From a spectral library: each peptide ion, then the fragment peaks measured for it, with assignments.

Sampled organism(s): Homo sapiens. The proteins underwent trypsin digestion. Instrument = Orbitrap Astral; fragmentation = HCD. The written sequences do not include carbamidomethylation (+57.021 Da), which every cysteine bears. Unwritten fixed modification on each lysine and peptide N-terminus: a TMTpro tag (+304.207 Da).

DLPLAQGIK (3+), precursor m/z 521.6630
120.081 : 0.143
136.076 : 0.170
141.067 : 0.023
141.103 : 0.027
143.118 : 0.053
156.077 : 0.022
168.078 : 0.033
186.088 : 0.038 [int QG]
200.103 : 0.180 [int AQ]
201.123 : 0.024
211.143 : 0.050 [int LP]
218.148 : 0.028
230.169 : 0.109
240.096 : 0.020
254.149 : 0.051
257.124 : 0.024 [int AQG]
267.164 : 0.025
272.174 : 0.022
273.677 : 0.030
282.711 : 0.028 [y2++]
300.180 : 0.022
315.692 : 0.434
325.190 : 0.023
364.235 : 0.033
366.240 : 0.061
368.760 : 0.031
372.234 : 0.050
393.244 : 0.037
396.231 : 0.020
420.240 : 0.448 [b1]
433.278 : 0.023
441.272 : 0.035
450.231 : 0.028
450.316 : 0.087
451.320 : 0.810 [y1]
458.300 : 0.027
464.250 : 0.042
475.273 : 0.029
476.280 : 0.032
487.215 : 0.019
491.284 : 0.019
494.803 : 0.044
500.292 : 0.082
505.334 : 0.038 [a2]
532.326 : 0.072
533.324 : 1.000 [b2]
535.790 : 0.047
544.309 : 0.020
544.959 : 0.043
547.353 : 0.043
556.837 : 0.022
557.295 : 0.022
564.404 : 0.072 [y2]
575.349 : 0.056
594.305 : 0.031
599.294 : 0.022
600.391 : 0.023
621.425 : 0.604 [y3]
630.378 : 0.174 [b3]
638.345 : 0.041
651.157 : 0.049
653.445 : 0.040
657.346 : 0.025
668.328 : 0.021
679.427 : 0.027
686.394 : 0.064
694.389 : 0.051
699.637 : 0.057
699.880 : 0.024
704.812 : 0.074
711.061 : 0.082
712.472 : 0.030
712.658 : 0.064
715.467 : 0.045 [a4]
723.088 : 0.040
731.471 : 0.020 [y4-H2O]
732.460 : 0.077 [y4-NH3]
738.412 : 0.062
743.462 : 0.414 [b4]
749.486 : 0.062 [y4]
757.198 : 0.057
766.438 : 0.059
769.423 : 0.032
777.418 : 0.041
785.486 : 0.041
786.504 : 0.093 [a5]
797.457 : 0.027
803.473 : 0.030
812.174 : 0.051
813.499 : 0.023
814.504 : 0.156 [b5]
834.482 : 0.024
863.417 : 0.093
869.931 : 0.060
882.800 : 0.045
895.474 : 0.058
934.428 : 0.061
999.576 : 0.029 [b7]
1000.512 : 0.020
1169.599 : 0.022
Estimated probability: 0.99

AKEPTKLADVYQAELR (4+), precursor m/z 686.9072
110.071 : 0.164
136.075 : 0.196 [imm. Y]
175.119 : 0.675 [y1]
179.169 : 0.127
230.170 : 0.326
233.179 : 0.228
288.202 : 1.000 [y2]
305.214 : 0.256 [cleaved tag]
307.173 : 0.153
323.223 : 0.210
383.211 : 0.105
388.287 : 0.110
469.303 : 0.337 [b3++]
488.284 : 0.202 [y4]
503.964 : 0.100
523.002 : 0.123
552.038 : 0.203
561.031 : 0.332 [b7+++]
562.352 : 0.115
585.041 : 0.121
616.339 : 0.173 [y5]
623.050 : 0.764 [b9+++]
655.848 : 0.099
663.911 : 0.169
673.677 : 0.221
676.651 : 0.181
679.913 : 0.162
689.415 : 0.647
701.101 : 0.185
707.616 : 0.180
710.431 : 0.098 [b11+++]
715.398 : 0.104
716.104 : 0.102
740.405 : 0.103
747.483 : 0.103
752.779 : 0.165
753.117 : 0.331 [b12+++]
775.481 : 0.103
777.129 : 0.277
779.404 : 0.165 [y6]
781.469 : 0.106
814.095 : 0.502
819.488 : 0.110
823.381 : 0.099
824.493 : 0.113
826.606 : 0.128
831.491 : 0.273
833.141 : 0.133
838.150 : 0.128
839.825 : 0.107
847.825 : 0.283
853.518 : 0.105
856.087 : 0.106
857.836 : 0.130
861.506 : 0.099
861.834 : 0.845
862.957 : 0.101
863.499 : 0.898
865.495 : 0.111
871.491 : 0.136
872.752 : 0.099
872.830 : 0.132
874.519 : 0.116
878.476 : 0.618 [y7]
904.517 : 0.390 [y13++]
905.545 : 0.215
993.503 : 0.222 [y8]
1011.005 : 0.153
1060.569 : 0.167
1064.546 : 0.224 [y9]
1065.534 : 0.130
1071.444 : 0.108
1080.066 : 0.106
1083.754 : 0.100
1105.625 : 0.106
1142.642 : 0.130
1149.132 : 0.241
1160.638 : 0.102
1161.648 : 0.110
1177.150 : 0.127
1177.623 : 0.238 [y10]
1179.663 : 0.099
1183.668 : 0.101
1185.178 : 0.131 [y15++]
1193.169 : 0.105
1195.173 : 0.231
1202.161 : 0.102
1203.156 : 0.122
1207.161 : 0.131
1210.676 : 0.208
1212.174 : 0.624
1213.163 : 0.884
1215.679 : 0.103
1216.200 : 0.284
1216.683 : 0.366
1219.214 : 0.157
1224.166 : 0.114
1230.178 : 0.128
1232.198 : 0.169
1341.161 : 0.109
Estimated probability: 0.99

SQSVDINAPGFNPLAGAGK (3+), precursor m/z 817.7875
110.071 : 0.398
113.070 : 0.080
116.070 : 0.074
120.080 : 0.195 [imm. F]
136.075 : 0.869
155.081 : 0.284
183.148 : 0.273
184.096 : 0.067
201.123 : 0.074
211.143 : 0.185
212.102 : 0.129
224.102 : 0.099
226.119 : 0.094 [int APG]
228.133 : 0.153
229.119 : 0.108
230.170 : 0.264
232.177 : 0.085
233.181 : 0.116
274.155 : 0.221
282.182 : 0.130 [int PLA]
292.686 : 0.088
302.150 : 0.248 [int PGF]
305.214 : 0.294 [cleaved tag]
307.100 : 0.074
308.159 : 0.093
318.204 : 0.135
323.224 : 0.106
325.185 : 0.130 [int NPL]
337.202 : 0.088
358.201 : 0.196
388.288 : 0.229
389.284 : 0.070
390.285 : 0.096
392.250 : 0.206 [b1]
406.723 : 0.084
410.715 : 0.068
416.192 : 0.449 [int PGFN]
419.740 : 0.085
420.246 : 0.087
423.172 : 0.072
436.258 : 0.096
451.319 : 0.476 [y1]
459.292 : 0.163 [y7++]
467.765 : 0.089
496.216 : 0.083
508.340 : 0.468 [y2]
513.266 : 0.108
537.802 : 0.075
538.349 : 0.200
538.805 : 0.088
559.797 : 0.072
560.301 : 0.283
564.405 : 0.102
574.366 : 0.066
579.376 : 0.152 [y3]
589.325 : 0.074 [b3-H2O]
592.359 : 0.072
601.823 : 0.072
602.326 : 0.128
607.333 : 0.186 [b3]
610.324 : 0.080
635.404 : 1.000
636.399 : 0.934 [y4]
640.831 : 0.074
649.384 : 0.419
678.407 : 0.098 [a4]
688.396 : 0.081 [b4-H2O]
689.438 : 0.073
706.413 : 0.416 [b4]
707.435 : 0.487 [y5]
712.422 : 0.093
732.420 : 0.109
749.449 : 0.109
775.414 : 0.066
779.387 : 0.080
784.456 : 0.212
797.419 : 0.084
807.901 : 0.082
811.778 : 0.151 [p-H2O+++]
812.445 : 0.573
820.425 : 0.148
821.431 : 0.960 [b5]
840.482 : 0.102
842.475 : 0.069
846.473 : 0.070
917.569 : 0.378 [y7]
925.540 : 0.295
934.517 : 0.261 [b6]
938.550 : 0.112
951.539 : 0.066
989.539 : 0.079
1016.490 : 0.075
1039.574 : 0.350
1048.559 : 0.939 [b7]
1073.549 : 0.076
1119.592 : 0.538 [b8]
1120.609 : 0.068
1133.685 : 0.069
1332.748 : 0.069 [y11]
1420.735 : 0.076 [b11]
Estimated probability: 0.99

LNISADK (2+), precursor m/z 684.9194
110.071 : 0.034
139.282 : 0.032
144.688 : 0.030
159.091 : 0.079
173.149 : 0.055
178.166 : 0.037
183.054 : 0.029
200.139 : 0.052
201.123 : 0.184 [int IS]
230.170 : 0.428
233.179 : 0.180
243.110 : 0.038
248.192 : 0.055
251.203 : 0.043
258.143 : 0.092
294.691 : 0.034
304.229 : 0.058
305.214 : 0.503 [cleaved tag]
309.198 : 0.037
376.251 : 0.047
388.290 : 0.076
390.302 : 0.298 [a1]
401.243 : 0.032
413.266 : 0.039
418.298 : 0.677 [b1]
450.326 : 0.030
451.320 : 1.000 [y1]
490.341 : 0.073
495.250 : 0.039
504.345 : 0.074 [a2]
519.772 : 0.033
523.808 : 0.058
532.341 : 0.745 [b2]
533.324 : 0.076
549.244 : 0.034
560.311 : 0.033
562.330 : 0.030
566.346 : 0.225 [y2]
607.858 : 0.030
617.393 : 0.041
617.428 : 0.325 [a3]
618.393 : 0.047
637.383 : 0.351 [y3]
645.426 : 0.427 [b3]
646.410 : 0.029
647.331 : 0.036
653.359 : 0.064
662.920 : 0.034
669.786 : 0.039
670.403 : 0.030
676.406 : 0.116 [p-NH3++]
677.419 : 0.035
688.444 : 0.048
689.435 : 0.054
694.409 : 0.052
706.404 : 0.051 [y4-H2O]
715.444 : 0.034
724.414 : 0.444 [y4]
732.459 : 0.259 [b4]
743.355 : 0.034
760.444 : 0.031
762.730 : 0.042
785.484 : 0.037 [b5-H2O]
791.399 : 0.041
803.495 : 0.193 [b5]
812.114 : 0.035
837.504 : 0.159 [y5]
848.050 : 0.036
861.501 : 0.058
901.501 : 0.032 [b6-NH3]
908.445 : 0.057
918.522 : 0.280 [b6]
934.523 : 0.037 [y6-NH3]
935.554 : 0.050
936.530 : 0.123
951.540 : 0.338 [y6]
976.516 : 0.031
977.526 : 0.039
983.544 : 0.033
1039.572 : 0.046
1056.591 : 0.034
1058.598 : 0.032
1064.631 : 0.050
1093.579 : 0.034
1136.665 : 0.032
1137.668 : 0.041
1139.662 : 0.054
1148.271 : 0.033
1189.689 : 0.051
1190.669 : 0.129
1194.689 : 0.064
1195.683 : 0.068
1206.709 : 0.156
1207.697 : 0.298
1208.704 : 0.402
1209.690 : 0.062
1210.710 : 0.056
1211.709 : 0.242
1213.716 : 0.415
1303.652 : 0.031
Estimated probability: 0.99

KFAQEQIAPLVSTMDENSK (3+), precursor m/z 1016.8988
110.071 : 0.553
167.080 : 0.073
181.017 : 0.067
183.151 : 0.075
205.100 : 0.126
243.154 : 0.101
282.183 : 0.134 [int IAP]
305.214 : 0.259 [cleaved tag]
323.224 : 0.083
329.180 : 0.073
344.196 : 0.141
369.259 : 0.135 [b1++]
381.247 : 0.078 [int APLV]
390.304 : 0.121
427.174 : 0.092
440.166 : 0.099
451.320 : 0.414 [y1]
478.317 : 0.120 [b3++]
485.206 : 0.093
508.779 : 0.101
516.211 : 0.092
520.341 : 0.067 [y2-H2O]
528.001 : 0.232
528.348 : 0.092
531.775 : 0.101
539.247 : 0.071
541.839 : 0.122
542.341 : 0.248 [b4++]
551.320 : 0.102
561.328 : 0.080
575.347 : 0.098
627.346 : 0.081
628.831 : 0.160
652.403 : 0.232 [y3]
656.897 : 0.317
670.391 : 0.180
670.893 : 1.000 [b6++]
686.924 : 0.078
693.289 : 0.082
713.432 : 0.139
727.436 : 0.771 [b7++]
745.368 : 0.083
746.408 : 0.079
761.430 : 0.153
762.451 : 0.197
762.903 : 0.242 [y11++]
762.951 : 0.297 [b8++]
775.386 : 0.083
781.434 : 0.156 [y4]
789.377 : 0.119
791.508 : 0.070
803.924 : 0.078
805.437 : 0.078
818.475 : 0.140
822.428 : 0.173
835.685 : 0.135
853.982 : 0.225
865.413 : 0.074
868.029 : 0.119 [b10++]
876.846 : 0.326
878.452 : 0.087 [y5-H2O]
892.472 : 0.140
892.582 : 0.090
896.462 : 0.430 [y5]
909.436 : 0.185
933.997 : 0.100
952.069 : 0.156 [b12-H2O++]
961.076 : 0.117 [b12++]
983.420 : 0.106
987.557 : 0.162
1011.225 : 0.282 [p-NH3+++]
1028.069 : 0.232
1082.677 : 0.073
1097.673 : 0.068
1100.580 : 0.085
1103.610 : 0.261
1111.532 : 0.202 [y7-NH3]
1132.695 : 0.094
1198.570 : 0.068 [y8-NH3]
1215.580 : 0.324 [y8]
1224.698 : 0.100
1225.088 : 0.277
1270.950 : 0.248
1271.721 : 0.085
1288.571 : 0.070
1293.628 : 0.090
1314.642 : 0.205 [y9]
1339.802 : 0.098
1341.790 : 0.159
1352.794 : 0.094
1362.206 : 0.072
1369.783 : 0.346
1424.869 : 0.072
1425.861 : 0.161
1434.716 : 0.125
1497.111 : 0.252
1506.779 : 0.093 [y11-H2O]
1507.756 : 0.099 [y11-NH3]
1817.945 : 0.091
1872.912 : 0.099
Estimated probability: 0.99

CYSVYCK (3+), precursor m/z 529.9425
110.072 : 0.226
115.088 : 0.059
119.048 : 0.053
136.076 : 1.000 [imm. Y]
159.112 : 0.100
175.118 : 0.128
181.096 : 0.152
194.647 : 0.118
226.162 : 0.099 [y1++]
230.171 : 0.196
242.156 : 0.056
245.123 : 0.065
262.153 : 0.133
263.141 : 0.101
271.112 : 0.096
275.154 : 0.059
294.663 : 0.074
297.666 : 0.121 [y2-NH3++]
305.221 : 0.104
306.177 : 0.117 [y2++]
321.154 : 0.060
323.224 : 0.169
324.690 : 0.067
332.196 : 0.098
336.536 : 0.085
349.166 : 0.111
357.191 : 0.072
357.681 : 0.128
358.176 : 0.107
378.221 : 0.113
384.703 : 0.069
388.286 : 0.081
392.557 : 0.116
398.711 : 0.062
399.206 : 0.063
410.233 : 0.091
418.295 : 0.057
433.259 : 0.131
434.291 : 0.101 [y1-NH3]
451.319 : 0.602 [y1]
461.302 : 0.186
465.245 : 0.312 [b1]
469.252 : 0.076
479.330 : 0.063
489.236 : 0.064
492.788 : 0.069
494.281 : 0.055
494.311 : 0.073
496.629 : 0.055
499.361 : 0.058
505.330 : 0.104
515.835 : 0.079
517.799 : 0.145
519.305 : 0.072
526.263 : 0.056
538.353 : 0.204
560.630 : 0.078
561.330 : 0.068
574.322 : 0.095
576.334 : 0.095
577.336 : 0.102
579.343 : 0.056
600.312 : 0.061 [a2]
611.353 : 0.453 [y2]
626.832 : 0.088
628.305 : 0.158 [b2]
643.714 : 0.079
645.857 : 0.104
649.370 : 0.135
652.437 : 0.052
663.946 : 0.054
686.823 : 0.063
687.339 : 0.104 [a3]
695.364 : 0.097
695.422 : 0.170
697.332 : 0.296 [b3-H2O]
700.505 : 0.060
715.335 : 0.374 [b3]
715.900 : 0.057
716.387 : 0.069
756.420 : 0.139
761.440 : 0.284
774.422 : 0.076 [y3]
776.414 : 0.071
777.428 : 0.070
779.427 : 0.059
785.001 : 0.081
796.399 : 0.114 [b4-H2O]
802.084 : 0.096
812.963 : 0.065
814.411 : 0.456 [b4]
816.461 : 0.059
830.982 : 0.062
846.372 : 0.092
850.382 : 0.052
850.471 : 0.056
906.526 : 0.082
977.468 : 0.073 [b5]
1098.551 : 0.055
1112.262 : 0.149
Estimated probability: 0.95